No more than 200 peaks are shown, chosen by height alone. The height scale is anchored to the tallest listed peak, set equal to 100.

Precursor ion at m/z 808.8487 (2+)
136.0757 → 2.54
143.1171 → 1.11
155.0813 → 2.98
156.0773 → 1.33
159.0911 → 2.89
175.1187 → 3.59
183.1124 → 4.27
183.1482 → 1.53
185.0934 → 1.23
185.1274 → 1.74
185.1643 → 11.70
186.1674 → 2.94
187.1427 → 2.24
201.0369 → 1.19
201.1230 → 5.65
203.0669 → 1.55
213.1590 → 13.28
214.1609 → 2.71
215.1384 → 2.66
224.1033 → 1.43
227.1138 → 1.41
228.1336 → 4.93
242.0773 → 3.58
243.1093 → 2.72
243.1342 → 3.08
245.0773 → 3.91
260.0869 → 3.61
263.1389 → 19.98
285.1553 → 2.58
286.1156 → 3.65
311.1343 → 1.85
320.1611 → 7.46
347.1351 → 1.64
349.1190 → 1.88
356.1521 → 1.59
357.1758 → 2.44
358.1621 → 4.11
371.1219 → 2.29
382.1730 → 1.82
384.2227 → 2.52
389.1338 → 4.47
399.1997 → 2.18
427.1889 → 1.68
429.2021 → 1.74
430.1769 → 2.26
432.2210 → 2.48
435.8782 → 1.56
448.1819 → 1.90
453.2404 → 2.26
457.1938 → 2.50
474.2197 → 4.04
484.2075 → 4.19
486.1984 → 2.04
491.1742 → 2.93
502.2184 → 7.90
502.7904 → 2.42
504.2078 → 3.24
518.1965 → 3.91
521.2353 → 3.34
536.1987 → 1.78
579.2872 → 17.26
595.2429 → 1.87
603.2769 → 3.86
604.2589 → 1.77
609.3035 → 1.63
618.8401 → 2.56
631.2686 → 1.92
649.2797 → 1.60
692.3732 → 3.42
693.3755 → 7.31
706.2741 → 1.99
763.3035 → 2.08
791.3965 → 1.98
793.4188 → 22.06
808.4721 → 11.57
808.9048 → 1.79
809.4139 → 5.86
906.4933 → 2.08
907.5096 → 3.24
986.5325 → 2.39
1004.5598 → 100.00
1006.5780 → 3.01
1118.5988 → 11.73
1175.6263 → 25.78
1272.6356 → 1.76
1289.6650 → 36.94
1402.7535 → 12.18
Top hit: GSDELFSTC[+57.0215]VSNGPF
Confidence: 0.90
Calculated mass: 1615.6824 Da; Mass error: +0.3 ppm; Intensity explained: 15%; Backbone bonds with an ion: 7 of 14; Organism: Mus musculus; Specificity: one end was not made by the enzyme
Peak annotations: y(2) = 263.1389, b(5) = 502.2184, y(3) = 320.1611, b(4) = 389.1338, b(5)-H2O = 484.2075, a(5) = 474.2197, y(6)-NH3 = 603.2769, b(3) = 260.0869, b(3)-H2O = 242.0773, y(5) = 521.2353, y(5)-NH3 = 504.2078, b(4)-H2O = 371.1219, y(7)-NH3 = 763.3035, b(6)-H2O = 631.2686, b(6) = 649.2797

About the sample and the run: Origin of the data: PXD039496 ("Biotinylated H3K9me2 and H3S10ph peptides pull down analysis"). Taxonomy: Mus musculus. Proteolysis was carried out with trypsin. Mass spectrometer used: Orbitrap Fusion Lumos. Where isotope peaks gave a fragment's charge, it was converted to its singly charged m/z.